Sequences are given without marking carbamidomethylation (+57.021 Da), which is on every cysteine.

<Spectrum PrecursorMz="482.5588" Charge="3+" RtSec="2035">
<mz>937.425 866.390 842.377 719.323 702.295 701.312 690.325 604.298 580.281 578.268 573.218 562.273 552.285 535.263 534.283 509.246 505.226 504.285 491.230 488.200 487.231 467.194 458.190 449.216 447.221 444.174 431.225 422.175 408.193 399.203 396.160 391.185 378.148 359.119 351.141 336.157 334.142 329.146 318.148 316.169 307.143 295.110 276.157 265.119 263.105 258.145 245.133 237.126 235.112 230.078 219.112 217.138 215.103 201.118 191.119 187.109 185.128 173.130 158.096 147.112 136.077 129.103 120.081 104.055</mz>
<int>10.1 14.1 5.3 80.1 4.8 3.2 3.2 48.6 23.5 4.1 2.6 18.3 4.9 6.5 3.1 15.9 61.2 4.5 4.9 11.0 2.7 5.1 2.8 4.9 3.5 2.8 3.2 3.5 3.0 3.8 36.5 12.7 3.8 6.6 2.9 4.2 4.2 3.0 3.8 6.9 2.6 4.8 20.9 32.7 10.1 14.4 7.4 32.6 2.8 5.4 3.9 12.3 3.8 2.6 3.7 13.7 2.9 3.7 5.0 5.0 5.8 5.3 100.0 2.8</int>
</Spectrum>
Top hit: TYMLAFDVNDEK (firm)
Monoisotopic mass: 1444.6544 Da
Mass error: +0.1 ppm
Source protein: Alpha-1-acid glycoprotein 1 (ORM1, P02763)
Protein positions: 127-138
Protein's organism: Homo sapiens
Precursor neutral mass: 1444.655 Da
Ions assigned:
mz,ion
104.055,Imm-M
120.081,Imm-F
129.103,y1-H2O
136.077,Imm-Y
147.112,y1
185.128,internal-LA
187.109,internal-DV-CO
191.119,internal-AF-CO
215.103,internal-DV
217.138,internal-ML-CO
219.112,internal-AF
230.078,internal-ND
237.126,a2
245.133,internal-ML
258.145,y2-H2O
263.105,internal-FD
265.119,b2
276.157,y2
295.110,internal-YM
316.169,internal-MLA
329.146,internal-DVN
334.142,internal-AFD
359.119,internal-NDE
378.148,b3-H2O
391.185,y3
396.160,b3
408.193,internal-YML
444.174,internal-DVND
458.190,internal-VNDE
488.200,y4-NH3
491.230,b4-H2O
505.226,y4
509.246,b4
552.285,a5
562.273,b5-H2O
580.281,b5
604.298,y5
701.312,y6-H2O
702.295,y6-NH3
719.323,y6
842.377,b7
866.390,y7
937.425,y8

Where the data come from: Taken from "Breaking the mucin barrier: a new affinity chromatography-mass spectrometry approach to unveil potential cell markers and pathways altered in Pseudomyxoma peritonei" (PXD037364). Species listed for the study: Homo sapiens and Trypanosoma cruzi cruzi. Protease: trypsin. Measured on TripleTOF 6600.